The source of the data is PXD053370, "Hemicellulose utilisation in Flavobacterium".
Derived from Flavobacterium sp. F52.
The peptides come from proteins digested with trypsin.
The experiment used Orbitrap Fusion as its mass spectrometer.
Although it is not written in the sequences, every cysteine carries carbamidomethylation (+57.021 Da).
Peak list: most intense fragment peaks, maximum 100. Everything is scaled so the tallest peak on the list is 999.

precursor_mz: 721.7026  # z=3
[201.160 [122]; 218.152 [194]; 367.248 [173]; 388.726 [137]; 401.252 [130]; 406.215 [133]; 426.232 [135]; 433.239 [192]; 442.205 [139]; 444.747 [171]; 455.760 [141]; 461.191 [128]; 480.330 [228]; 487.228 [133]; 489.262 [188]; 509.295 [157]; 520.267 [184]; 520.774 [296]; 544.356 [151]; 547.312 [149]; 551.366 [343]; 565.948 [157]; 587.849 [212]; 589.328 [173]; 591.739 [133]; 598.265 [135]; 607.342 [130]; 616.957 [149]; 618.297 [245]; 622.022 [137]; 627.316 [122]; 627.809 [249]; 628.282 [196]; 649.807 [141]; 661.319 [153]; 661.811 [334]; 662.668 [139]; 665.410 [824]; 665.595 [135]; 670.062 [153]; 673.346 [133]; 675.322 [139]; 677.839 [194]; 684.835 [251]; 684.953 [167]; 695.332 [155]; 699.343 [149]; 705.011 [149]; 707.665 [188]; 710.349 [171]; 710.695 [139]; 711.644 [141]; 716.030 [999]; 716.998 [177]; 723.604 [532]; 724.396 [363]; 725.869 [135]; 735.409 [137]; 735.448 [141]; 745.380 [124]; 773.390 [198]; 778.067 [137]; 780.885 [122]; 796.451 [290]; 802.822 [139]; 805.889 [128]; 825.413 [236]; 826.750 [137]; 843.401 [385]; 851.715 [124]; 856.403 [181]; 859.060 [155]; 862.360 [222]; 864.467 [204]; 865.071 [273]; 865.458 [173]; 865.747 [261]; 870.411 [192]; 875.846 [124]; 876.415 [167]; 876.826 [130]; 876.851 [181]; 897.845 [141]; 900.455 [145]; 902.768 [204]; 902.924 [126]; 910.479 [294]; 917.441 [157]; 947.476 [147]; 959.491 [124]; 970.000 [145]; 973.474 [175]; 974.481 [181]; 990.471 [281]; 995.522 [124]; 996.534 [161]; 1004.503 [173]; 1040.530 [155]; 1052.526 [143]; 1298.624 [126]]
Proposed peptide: RPLIANMNEEEMKEFIAK, 99%
Calculated mass: 2162.0864 Da | Precursor error: -0.2 ppm | Share of listed intensity explained: 28% | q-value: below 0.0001 | Protein: Shikimate kinase (aroK, A0AAC9D2P8) | Protein positions: 120-137 | Observed mass: 2162.086 Da
Labelled peaks:
ion	m/z
y2	218.15
y5	607.34
y6	735.45
y8	995.52
y10²⁺	627.32
b3	367.25
b4	480.33
b5	551.37
b6	665.41
b7	796.45
b8	910.48
b9²⁺	520.27
b14²⁺	843.40
b16²⁺	973.47
y5-H2O	589.33
y8-H2O²⁺	489.26
y10-H2O²⁺	618.30
y11-H2O²⁺	675.32
parent-NH3³⁺	716.03